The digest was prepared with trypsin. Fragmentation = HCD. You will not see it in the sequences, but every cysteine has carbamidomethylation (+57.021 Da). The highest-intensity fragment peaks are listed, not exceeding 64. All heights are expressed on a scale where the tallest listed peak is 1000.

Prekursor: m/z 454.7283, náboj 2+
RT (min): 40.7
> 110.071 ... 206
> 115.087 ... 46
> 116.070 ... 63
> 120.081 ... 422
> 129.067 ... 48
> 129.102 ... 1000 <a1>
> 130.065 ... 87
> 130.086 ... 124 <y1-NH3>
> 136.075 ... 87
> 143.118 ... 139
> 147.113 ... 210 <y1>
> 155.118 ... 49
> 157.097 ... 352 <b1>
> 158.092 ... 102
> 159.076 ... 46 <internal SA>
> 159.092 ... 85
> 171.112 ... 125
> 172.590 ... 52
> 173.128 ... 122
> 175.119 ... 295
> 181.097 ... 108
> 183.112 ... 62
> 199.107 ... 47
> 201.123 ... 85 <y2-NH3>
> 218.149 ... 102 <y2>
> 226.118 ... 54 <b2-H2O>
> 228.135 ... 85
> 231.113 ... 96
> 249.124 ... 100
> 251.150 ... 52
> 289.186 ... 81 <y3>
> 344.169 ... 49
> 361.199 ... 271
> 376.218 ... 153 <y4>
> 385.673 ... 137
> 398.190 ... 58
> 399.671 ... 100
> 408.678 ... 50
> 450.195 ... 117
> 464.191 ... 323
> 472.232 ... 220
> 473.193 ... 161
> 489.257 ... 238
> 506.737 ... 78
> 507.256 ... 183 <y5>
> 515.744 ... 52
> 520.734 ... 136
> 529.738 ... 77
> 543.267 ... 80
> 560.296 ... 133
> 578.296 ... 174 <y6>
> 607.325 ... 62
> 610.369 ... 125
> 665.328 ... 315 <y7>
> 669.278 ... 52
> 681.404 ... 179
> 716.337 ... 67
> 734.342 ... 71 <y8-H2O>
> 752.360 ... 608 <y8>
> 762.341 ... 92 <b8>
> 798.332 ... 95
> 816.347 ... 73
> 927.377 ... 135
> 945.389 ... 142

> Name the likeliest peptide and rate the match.
  (carb)-LSSAMSAAK, 90%

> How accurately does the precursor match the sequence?
Expected m/z 454.7289; deviation -1.4 ppm.